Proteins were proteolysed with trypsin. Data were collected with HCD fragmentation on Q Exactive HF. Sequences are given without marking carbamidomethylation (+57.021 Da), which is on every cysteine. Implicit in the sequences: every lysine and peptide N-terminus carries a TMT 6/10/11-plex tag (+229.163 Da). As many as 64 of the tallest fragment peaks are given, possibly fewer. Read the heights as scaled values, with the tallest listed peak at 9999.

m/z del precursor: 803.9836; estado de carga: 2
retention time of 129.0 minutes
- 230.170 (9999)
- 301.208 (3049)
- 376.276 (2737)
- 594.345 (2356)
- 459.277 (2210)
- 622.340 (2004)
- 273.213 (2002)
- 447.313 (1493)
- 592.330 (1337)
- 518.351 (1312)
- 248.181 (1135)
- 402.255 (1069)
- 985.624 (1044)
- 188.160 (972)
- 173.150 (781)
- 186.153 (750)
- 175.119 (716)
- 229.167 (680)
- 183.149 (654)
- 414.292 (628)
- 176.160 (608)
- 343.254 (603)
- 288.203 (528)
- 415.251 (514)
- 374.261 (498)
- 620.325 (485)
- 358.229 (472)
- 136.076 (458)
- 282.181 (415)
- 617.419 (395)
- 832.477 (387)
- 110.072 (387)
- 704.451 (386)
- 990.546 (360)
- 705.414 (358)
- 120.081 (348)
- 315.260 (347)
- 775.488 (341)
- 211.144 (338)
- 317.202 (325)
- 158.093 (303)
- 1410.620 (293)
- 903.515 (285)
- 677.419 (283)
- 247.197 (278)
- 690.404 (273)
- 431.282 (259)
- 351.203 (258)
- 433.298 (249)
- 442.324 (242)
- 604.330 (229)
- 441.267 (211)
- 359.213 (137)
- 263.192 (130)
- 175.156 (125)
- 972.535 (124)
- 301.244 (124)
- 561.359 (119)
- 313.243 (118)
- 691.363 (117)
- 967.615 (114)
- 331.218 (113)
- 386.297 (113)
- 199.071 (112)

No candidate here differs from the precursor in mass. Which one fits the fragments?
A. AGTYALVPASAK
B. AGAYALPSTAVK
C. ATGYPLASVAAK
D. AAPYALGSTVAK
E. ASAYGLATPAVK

ATGYPLASVAAK, listed as C. Matches among the b and y ions: 7 for A, 4 for B, 14 for C, 3 for D and 5 for E.

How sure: very strong
Fragment annotation:
- y1, 376.28
- y2, 447.31
- y3, 518.35
- y4, 617.42
- y5, 704.45
- y6, 775.49
- y8, 985.62
- b1, 301.21
- b2, 402.26
- b3, 459.28
- b4, 622.34
- b6, 832.48
- b7, 903.52
- b8, 990.55
- y8-H2O, 967.62
- b3-H2O, 441.27
- b4-H2O, 604.33
- b8-H2O, 972.54
- a1, 273.21
- a2, 374.26
- a3, 431.28
- a4, 594.35
- int(PL-CO), 183.15
- int(PL), 211.14
- int(PLA), 282.18
- immonium Y, 136.08
- intact tag, 230.17